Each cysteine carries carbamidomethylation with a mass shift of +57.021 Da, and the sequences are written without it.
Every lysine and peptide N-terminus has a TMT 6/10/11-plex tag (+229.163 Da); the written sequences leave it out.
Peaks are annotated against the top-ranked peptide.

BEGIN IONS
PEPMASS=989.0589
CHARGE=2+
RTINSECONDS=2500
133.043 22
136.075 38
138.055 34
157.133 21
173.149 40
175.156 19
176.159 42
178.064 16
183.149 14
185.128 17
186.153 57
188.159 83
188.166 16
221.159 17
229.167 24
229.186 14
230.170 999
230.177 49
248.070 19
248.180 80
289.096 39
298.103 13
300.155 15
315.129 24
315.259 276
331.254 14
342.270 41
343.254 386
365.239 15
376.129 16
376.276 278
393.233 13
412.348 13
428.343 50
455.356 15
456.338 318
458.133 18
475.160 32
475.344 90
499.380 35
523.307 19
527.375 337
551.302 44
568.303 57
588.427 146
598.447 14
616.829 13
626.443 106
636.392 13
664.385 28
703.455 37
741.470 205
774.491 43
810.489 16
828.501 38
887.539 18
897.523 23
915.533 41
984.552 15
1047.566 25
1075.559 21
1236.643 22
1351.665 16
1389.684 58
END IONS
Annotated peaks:
m/z 376.276: y1 +K
m/z 475.344: y2 +V
m/z 588.427: y3 +L
m/z 703.455: y4 +D
m/z 774.491: y5 +A
m/z 1236.643: y9
m/z 1351.665: y10 +D
m/z 343.254: b1 +I
m/z 456.338: b2 +L
m/z 527.375: b3 +A
m/z 626.443: b4 +V
m/z 741.470: b5 +D
m/z 828.501: b6 +S
m/z 915.533: b7 +S
m/z 1075.559: b8 +C
m/z 1389.684: b11 +QAD
m/z 810.489: b6-H2O
m/z 897.523: b7-H2O
m/z 315.259: a1
m/z 428.343: a2
m/z 499.380: a3
m/z 598.447: a4
m/z 887.539: a7
m/z 1047.566: a8
m/z 157.133: int LA-CO
m/z 185.128: int LA
m/z 248.070: int SC
m/z 289.096: int CQ
m/z 300.155: int ADL
m/z 315.129: int QAD
m/z 376.129: int SCQ
m/z 475.160: int CQAD
m/z 133.043: immonium C(cam)
m/z 230.170: whole tag
Likeliest peptide: ILAVDSSCQADLVK (confidence 99%)
Modifications: only the fixed ones; Molecular formula: C80[13C]8H151N19[15N]2O27S; Theoretical neutral mass: 1976.1018 Da; Share of listed intensity explained: 81%; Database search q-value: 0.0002; Source protein: Regulatory associated protein of MTOR, complex 1 (Rptor, D3ZDU2); Protein's organism: Rattus norvegicus

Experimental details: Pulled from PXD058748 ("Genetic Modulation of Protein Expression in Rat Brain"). Organism: Rattus norvegicus. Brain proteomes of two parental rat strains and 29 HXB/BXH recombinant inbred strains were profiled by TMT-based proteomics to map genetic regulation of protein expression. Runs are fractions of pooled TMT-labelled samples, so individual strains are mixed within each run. Recorded for this sample: material: whole brain. The digest was prepared with trypsin. Instrument: Orbitrap Fusion (fragmentation by HCD).